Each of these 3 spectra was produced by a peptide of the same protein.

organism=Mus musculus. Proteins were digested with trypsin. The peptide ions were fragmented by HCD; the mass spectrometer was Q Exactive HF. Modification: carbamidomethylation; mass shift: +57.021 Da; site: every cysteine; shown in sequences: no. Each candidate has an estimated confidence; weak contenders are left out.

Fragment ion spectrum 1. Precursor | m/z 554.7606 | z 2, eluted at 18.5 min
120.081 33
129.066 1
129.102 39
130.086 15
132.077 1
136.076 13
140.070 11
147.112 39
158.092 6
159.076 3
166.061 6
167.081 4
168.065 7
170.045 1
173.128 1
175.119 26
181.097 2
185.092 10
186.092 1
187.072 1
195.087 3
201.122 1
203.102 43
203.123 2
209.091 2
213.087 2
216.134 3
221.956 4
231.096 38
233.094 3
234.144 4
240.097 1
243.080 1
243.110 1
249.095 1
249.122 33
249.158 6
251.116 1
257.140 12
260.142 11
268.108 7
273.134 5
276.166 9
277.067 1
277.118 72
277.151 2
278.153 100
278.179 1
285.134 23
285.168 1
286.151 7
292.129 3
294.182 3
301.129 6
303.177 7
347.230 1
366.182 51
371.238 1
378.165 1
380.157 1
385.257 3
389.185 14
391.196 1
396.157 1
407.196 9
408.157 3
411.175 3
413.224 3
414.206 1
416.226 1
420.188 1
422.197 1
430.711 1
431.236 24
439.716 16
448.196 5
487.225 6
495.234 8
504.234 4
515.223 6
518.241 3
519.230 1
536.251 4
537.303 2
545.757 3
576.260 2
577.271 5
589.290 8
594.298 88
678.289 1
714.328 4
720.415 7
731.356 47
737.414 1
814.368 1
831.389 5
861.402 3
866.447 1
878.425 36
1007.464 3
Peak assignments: 175.119: y1 +R, 303.177: y2 +Q, 431.236: y3 +Q, 594.298: y4 +Y, 731.356: y5 +H, 366.182: y5++, 878.425: y6 +F, 439.716: y6++, 1007.464: y7 +E, 504.234: y7++, 231.096: b2 +TE, 378.165: b3 +F, 515.223: b4 +H, 678.289: b5 +Y, 158.092: y1-NH3, 285.168: y2-H2O, 286.151: y2-NH3, 413.224: y3-H2O, 414.206: y3-NH3, 577.271: y4-NH3, 714.328: y5-NH3, 861.402: y6-NH3, 495.234: y7-H2O++, 213.087: b2-H2O, 203.102: a2, 487.225: a4, 545.757: precursor-H2O++, 249.122: internal EF-CO, 257.140: internal FH-CO, 273.134: internal HY-CO, 277.118: internal EF, 285.134: internal FH, 292.129: internal YQ, 301.129: internal HY, 420.188: internal YQQ, 448.196: internal FHY, 120.081: F immonium, 136.076: Y immonium
Leading candidate: TEFHYQQR
Confidence in the match: secure, 99%

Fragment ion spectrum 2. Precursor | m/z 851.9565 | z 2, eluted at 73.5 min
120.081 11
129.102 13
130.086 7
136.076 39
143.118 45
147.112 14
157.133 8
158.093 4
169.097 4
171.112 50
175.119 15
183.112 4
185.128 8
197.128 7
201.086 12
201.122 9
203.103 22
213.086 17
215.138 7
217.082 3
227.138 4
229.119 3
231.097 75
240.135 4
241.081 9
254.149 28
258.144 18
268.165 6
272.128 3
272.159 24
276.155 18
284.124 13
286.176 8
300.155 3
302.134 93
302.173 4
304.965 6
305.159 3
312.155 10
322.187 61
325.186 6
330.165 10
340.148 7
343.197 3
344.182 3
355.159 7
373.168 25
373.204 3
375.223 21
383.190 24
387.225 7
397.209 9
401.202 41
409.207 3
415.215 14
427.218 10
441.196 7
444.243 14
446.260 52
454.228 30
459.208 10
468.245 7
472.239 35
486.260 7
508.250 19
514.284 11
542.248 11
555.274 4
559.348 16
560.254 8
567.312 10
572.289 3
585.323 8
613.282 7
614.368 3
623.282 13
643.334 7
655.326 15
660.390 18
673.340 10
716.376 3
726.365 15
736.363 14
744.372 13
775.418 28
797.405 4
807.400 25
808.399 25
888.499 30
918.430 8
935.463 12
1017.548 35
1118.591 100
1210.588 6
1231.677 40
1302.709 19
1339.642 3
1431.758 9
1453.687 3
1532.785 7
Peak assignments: 147.112: y1 +K, 276.155: y2 +E, 375.223: y3 +V, 446.260: y4 +A, 559.348: y5 +I, 660.390: y6 +T, 775.418: y7 +D, 888.499: y8 +I, 1017.548: y9 +E, 1118.591: y10 +T, 1231.677: y11 +I, 1302.709: y12 +A, 1431.758: y13 +E, 716.376: y13++, 171.112: b2 +AV, 272.159: b3 +T, 401.202: b4 +E, 472.239: b5 +A, 585.323: b6 +I, 129.102: y1-H2O, 130.086: y1-NH3, 258.144: y2-H2O, 254.149: b3-H2O, 383.190: b4-H2O, 454.228: b5-H2O, 567.312: b6-H2O, 797.405: b8-H2O, 143.118: a2, 444.243: a5, 157.133: internal AI-CO, 183.112: internal VT-H2O, 185.128: internal AI, 197.128: internal IT-H2O, 201.086: internal EA, 201.122: internal VT, 203.103: internal TE-CO, 213.086: internal TE-H2O, 215.138: internal IT, 217.082: internal DT, 229.119: internal ID, 231.097: internal TE, 268.165: internal AIT-H2O, 284.124: internal TEA-H2O, 286.176: internal AIT, 300.155: internal AVE, 302.134: internal TEA, 312.155: internal VTE-H2O, 330.165: internal VTE, 344.182: internal ITE, 415.215: internal TEAI, 459.208: internal TEID
Leading candidate: AVTEAITEIDTIAVEK
Confidence in the match: secure, 99%

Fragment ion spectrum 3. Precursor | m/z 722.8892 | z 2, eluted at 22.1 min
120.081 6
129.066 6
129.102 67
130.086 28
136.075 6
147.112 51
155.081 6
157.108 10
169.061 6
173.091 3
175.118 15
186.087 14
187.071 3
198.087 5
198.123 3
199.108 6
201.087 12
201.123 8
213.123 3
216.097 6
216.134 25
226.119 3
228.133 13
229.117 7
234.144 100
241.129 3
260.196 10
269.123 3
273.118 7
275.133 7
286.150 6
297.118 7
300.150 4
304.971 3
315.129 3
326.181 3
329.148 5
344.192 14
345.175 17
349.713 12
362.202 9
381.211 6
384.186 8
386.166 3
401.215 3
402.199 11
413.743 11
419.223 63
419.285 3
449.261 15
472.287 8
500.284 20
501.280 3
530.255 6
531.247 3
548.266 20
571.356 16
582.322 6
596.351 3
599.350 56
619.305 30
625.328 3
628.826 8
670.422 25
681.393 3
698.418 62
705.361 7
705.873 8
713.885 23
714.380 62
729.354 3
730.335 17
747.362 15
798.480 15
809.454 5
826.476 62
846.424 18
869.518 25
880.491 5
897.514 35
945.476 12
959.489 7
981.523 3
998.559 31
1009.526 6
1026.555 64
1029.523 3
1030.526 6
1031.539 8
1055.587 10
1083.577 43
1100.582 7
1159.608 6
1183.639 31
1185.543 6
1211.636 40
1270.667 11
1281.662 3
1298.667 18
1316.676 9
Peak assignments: 147.112: y1 +K, 234.144: y2 +S, 362.202: y3 +Q, 419.223: y4 +G, 548.266: y5 +E, 619.305: y6 +A, 747.362: y7 +Q, 846.424: y8 +V, 286.150: b2 +RE, 500.284: b4 +TI, 599.350: b5 +V, 698.418: b6 +V, 349.713: b6++, 826.476: b7 +Q, 413.743: b7++, 897.514: b8 +A, 449.261: b8++, 1026.555: b9 +E, 1083.577: b10 +G, 1211.636: b11 +Q, 1298.667: b12 +S, 129.102: y1-H2O, 130.086: y1-NH3, 216.134: y2-H2O, 344.192: y3-H2O, 345.175: y3-NH3, 401.215: y4-H2O, 402.199: y4-NH3, 530.255: y5-H2O, 729.354: y7-H2O, 730.335: y7-NH3, 1270.667: y12-H2O, 269.123: b2-NH3, 582.322: b5-NH3, 681.393: b6-NH3, 809.454: b7-NH3, 880.491: b8-NH3, 1009.526: b9-NH3, 472.287: a4, 571.356: a5, 670.422: a6, 798.480: a7, 869.518: a8, 998.559: a9, 1055.587: a10, 1183.639: a11, 713.885: precursor-H2O++, 714.380: precursor-NH3++, 169.061: internal EG-H2O, 173.091: internal AE-CO, 186.087: internal GQ, 187.071: internal EG, 198.087: internal QS-H2O, 201.087: internal AE, 216.097: internal QS, 228.133: internal VQ, 273.118: internal GQS, 297.118: internal EGQ-H2O, 315.129: internal EGQ, 386.166: internal QAEG
Leading candidate: RETIVVQAEGQSK
Confidence in the match: secure, 99%

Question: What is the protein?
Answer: Coiled-coil domain-containing protein 40 (Ccdc40, Q8BI79).

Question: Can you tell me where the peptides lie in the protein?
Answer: AVTEAITEIDTIAVEK (527-542), RETIVVQAEGQSK (1018-1030), TEFHYQQR (1039-1046).

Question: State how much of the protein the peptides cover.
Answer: 3%, that is 37 of 1192 residues.